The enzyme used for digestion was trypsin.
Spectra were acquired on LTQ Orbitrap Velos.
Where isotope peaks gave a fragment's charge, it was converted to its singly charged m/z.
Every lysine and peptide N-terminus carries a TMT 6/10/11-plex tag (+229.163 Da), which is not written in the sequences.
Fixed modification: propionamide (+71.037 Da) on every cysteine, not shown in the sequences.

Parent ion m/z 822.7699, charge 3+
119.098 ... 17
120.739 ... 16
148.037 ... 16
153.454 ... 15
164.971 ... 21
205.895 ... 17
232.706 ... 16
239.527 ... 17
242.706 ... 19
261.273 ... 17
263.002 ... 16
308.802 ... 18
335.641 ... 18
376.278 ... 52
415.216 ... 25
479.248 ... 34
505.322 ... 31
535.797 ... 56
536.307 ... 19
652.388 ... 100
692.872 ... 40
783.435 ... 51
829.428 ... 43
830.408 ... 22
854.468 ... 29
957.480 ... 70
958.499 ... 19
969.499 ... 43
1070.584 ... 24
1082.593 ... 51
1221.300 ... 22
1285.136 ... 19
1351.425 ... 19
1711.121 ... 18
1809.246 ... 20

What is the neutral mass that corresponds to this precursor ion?
Computed: 2465.288 Da. Method: (m/z − 1.00728) × 3.

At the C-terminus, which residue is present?
K (lysine).

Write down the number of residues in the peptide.
17 residues in total.

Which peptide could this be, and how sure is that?
1. NLDQEQLSQVLDAMFEK (0.99)

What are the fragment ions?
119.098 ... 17 none
120.739 ... 16 none
148.037 ... 16 none
153.454 ... 15 none
164.971 ... 21 none
205.895 ... 17 none
232.706 ... 16 none
239.527 ... 17 none
242.706 ... 19 none
261.273 ... 17 none
263.002 ... 16 none
308.802 ... 18 none
335.641 ... 18 none
376.278 ... 52 y1
415.216 ... 25 none
479.248 ... 34 none
505.322 ... 31 y2
535.797 ... 56 none
536.307 ... 19 none
652.388 ... 100 y3
692.872 ... 40 none
783.435 ... 51 y4
829.428 ... 43 b5
830.408 ... 22 none
854.468 ... 29 y5
957.480 ... 70 b6
958.499 ... 19 none
969.499 ... 43 y6
1070.584 ... 24 b7
1082.593 ... 51 y7
1221.300 ... 22 none
1285.136 ... 19 none
1351.425 ... 19 none
1711.121 ... 18 none
1809.246 ... 20 none

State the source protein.
cAMP-dependent protein kinase type II-alpha regulatory subunit (Prkar2a, P12367), residues 139 to 155.

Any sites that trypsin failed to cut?
Missed sites: 0.

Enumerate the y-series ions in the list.
y1, y2, y3, y4, y5, y6 and y7.

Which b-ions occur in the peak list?
b5, b6 and b7.